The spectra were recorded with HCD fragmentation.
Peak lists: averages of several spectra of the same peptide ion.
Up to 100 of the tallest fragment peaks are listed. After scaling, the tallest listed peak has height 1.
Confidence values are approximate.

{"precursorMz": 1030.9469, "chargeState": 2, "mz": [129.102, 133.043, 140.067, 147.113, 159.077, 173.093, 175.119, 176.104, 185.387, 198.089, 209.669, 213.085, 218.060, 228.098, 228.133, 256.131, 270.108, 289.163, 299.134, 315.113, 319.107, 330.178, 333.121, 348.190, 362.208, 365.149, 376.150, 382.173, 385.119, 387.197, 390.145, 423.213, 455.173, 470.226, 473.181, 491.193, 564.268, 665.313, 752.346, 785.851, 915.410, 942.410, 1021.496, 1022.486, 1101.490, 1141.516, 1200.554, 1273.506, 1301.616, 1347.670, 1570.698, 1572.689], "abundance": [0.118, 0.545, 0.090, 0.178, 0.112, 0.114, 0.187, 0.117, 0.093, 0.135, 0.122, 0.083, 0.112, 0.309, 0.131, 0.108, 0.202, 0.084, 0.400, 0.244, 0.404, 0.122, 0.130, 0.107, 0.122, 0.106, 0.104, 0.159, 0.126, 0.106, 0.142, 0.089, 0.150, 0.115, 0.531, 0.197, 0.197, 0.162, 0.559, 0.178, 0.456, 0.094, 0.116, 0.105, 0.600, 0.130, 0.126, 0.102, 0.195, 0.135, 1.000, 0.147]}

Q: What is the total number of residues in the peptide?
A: A total of 19 residues.

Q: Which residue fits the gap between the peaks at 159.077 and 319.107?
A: A gap of 160.030 fits cysteine (C) with carbamidomethylation, residue mass 160.031.

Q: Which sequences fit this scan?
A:
- TGC[Carbamidomethyl]ATPGDTVWYSTSDNTK - 99%

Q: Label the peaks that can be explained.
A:
y14	1570.70
y9	1101.49
y7	752.35
imm. C(cam)	133.04
b5-H2O	473.18
y8	915.41
b3	319.11
int. C[Carbamidomethyl]AT-H2O	315.11
int. PGD	270.11
b5	491.19
y5	564.27
y11	1301.62
y14++	785.85
y1	147.11
y6	665.31
b4	390.15
int. C[Carbamidomethyl]AT	333.12
y10	1200.55
y3	362.21
y1-H2O	129.10
int. PGDTV	470.23
int. AT	173.09
b2	159.08
int. GC[Carbamidomethyl]	218.06
int. TPG	256.13
int. TVW	387.20
b10-H2O	942.41

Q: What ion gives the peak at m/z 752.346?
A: Assignment for m/z 752.346: y7, i.e. the last 7 residues (STSDNTK), charge 1+.